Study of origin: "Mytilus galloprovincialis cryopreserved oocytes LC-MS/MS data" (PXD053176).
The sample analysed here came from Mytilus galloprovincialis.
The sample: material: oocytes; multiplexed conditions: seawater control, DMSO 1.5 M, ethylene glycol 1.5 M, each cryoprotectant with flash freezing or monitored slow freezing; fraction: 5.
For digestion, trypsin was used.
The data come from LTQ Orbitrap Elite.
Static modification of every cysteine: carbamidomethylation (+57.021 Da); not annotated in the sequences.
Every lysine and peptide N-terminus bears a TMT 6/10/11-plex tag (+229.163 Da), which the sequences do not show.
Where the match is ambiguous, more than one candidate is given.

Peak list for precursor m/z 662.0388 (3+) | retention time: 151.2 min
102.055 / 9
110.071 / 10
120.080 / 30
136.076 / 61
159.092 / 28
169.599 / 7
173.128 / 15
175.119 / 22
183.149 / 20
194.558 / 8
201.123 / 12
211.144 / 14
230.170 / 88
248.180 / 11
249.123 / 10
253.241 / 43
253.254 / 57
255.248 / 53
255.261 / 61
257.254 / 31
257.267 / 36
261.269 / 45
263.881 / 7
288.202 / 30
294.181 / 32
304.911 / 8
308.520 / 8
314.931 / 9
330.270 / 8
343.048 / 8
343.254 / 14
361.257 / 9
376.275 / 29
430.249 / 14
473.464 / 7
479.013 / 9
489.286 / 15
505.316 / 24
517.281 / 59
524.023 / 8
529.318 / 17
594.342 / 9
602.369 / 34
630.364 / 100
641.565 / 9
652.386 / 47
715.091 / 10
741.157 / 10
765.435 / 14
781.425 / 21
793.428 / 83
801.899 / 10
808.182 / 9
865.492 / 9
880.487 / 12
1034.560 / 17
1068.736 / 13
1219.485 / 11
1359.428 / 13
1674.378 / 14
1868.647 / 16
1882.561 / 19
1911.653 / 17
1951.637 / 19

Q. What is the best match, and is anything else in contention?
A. EASIYPITVEFEK (prob. 99%)

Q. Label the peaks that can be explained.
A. 630.364 = b4 | 230.170 = tag ion | 793.428 = b5 | 136.076 = Imm-Y | 517.281 = b3 | 652.386 = y3 | 602.369 = a4 | 120.080 = Imm-F | 376.275 = y1 | 505.316 = y2 | 781.425 = y4 | 489.286 = a3 | 765.435 = a5 | 430.249 = b2 | 102.055 = Imm-E

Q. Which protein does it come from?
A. Hypoxia up-regulated protein 1 (MGAL_10B092176A, A0A8B6D4X4), residues 430 to 442.

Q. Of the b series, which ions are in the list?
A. b2, b3, b4 and b5.